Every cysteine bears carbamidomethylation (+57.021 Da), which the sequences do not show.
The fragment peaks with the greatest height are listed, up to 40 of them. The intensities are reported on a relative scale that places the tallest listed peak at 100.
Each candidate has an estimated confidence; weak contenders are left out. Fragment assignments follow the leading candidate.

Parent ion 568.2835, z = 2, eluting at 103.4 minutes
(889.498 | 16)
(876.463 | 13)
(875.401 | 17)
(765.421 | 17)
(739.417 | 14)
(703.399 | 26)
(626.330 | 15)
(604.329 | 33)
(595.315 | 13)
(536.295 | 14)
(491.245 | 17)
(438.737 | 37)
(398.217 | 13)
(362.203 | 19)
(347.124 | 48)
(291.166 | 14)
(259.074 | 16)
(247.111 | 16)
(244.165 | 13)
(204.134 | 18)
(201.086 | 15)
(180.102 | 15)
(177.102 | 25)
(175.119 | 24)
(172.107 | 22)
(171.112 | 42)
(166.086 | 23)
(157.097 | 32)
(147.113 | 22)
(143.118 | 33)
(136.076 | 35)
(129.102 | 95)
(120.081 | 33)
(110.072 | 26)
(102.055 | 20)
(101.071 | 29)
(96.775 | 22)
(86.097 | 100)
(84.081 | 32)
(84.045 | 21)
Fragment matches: imm. E-H2O at 84.045, imm. K-NH3 at 84.081, imm. L/I at 86.097, imm. E at 102.055, a2 at 129.102, y1 at 147.113, b2 at 157.097, y2 at 204.134, y3 at 291.166, y4 at 362.203, y5 at 491.245, y6 at 604.329, y7 at 703.399
Best candidate: GVEM(+15.99)VLEASGK
Match probability: 90%
Elemental formula: C47H82N12O18S
Calculated monoisotopic mass: 1134.5591 Da
Bonds covered: 8 of 10

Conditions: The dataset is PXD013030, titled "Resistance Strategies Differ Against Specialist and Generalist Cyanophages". The sample: organism: Synechococcus; treatment: cyanophage infection. Enzyme: trypsin. The spectra come from Q Exactive, and fragmentation was by HCD.